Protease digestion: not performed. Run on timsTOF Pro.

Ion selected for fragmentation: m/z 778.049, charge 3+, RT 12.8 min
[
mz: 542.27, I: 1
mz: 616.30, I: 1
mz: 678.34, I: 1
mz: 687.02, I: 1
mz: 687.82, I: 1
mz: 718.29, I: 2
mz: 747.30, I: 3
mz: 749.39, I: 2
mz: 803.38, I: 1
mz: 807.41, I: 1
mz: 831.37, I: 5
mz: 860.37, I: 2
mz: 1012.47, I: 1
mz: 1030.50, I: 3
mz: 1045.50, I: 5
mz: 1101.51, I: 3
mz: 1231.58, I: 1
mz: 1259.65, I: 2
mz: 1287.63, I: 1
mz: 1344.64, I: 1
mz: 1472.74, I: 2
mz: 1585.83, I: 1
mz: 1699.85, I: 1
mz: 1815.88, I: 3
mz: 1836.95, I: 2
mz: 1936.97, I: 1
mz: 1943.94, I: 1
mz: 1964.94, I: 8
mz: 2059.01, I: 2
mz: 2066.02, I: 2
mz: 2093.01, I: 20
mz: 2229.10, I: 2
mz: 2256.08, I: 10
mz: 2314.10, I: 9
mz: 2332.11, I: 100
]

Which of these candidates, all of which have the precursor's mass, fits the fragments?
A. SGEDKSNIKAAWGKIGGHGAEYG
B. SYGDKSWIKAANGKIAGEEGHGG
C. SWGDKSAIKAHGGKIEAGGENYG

Which one? A, SGEDKSNIKAAWGKIGGHGAEYG.

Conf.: secure, 99%
Fragment assignments:
ion	m/z
y8	747.30
y9	860.37
y11	1045.50
y12	1231.58
y12++	616.30
y18	1815.88
y20	2059.01
b7	718.29
b8	831.37
b10	1030.50
b12	1287.63
b13	1344.64
b14	1472.74
b15	1585.83
b17	1699.85
b18	1836.95
y14-H2O++	678.34
b11-H2O++	542.27
p	2332.11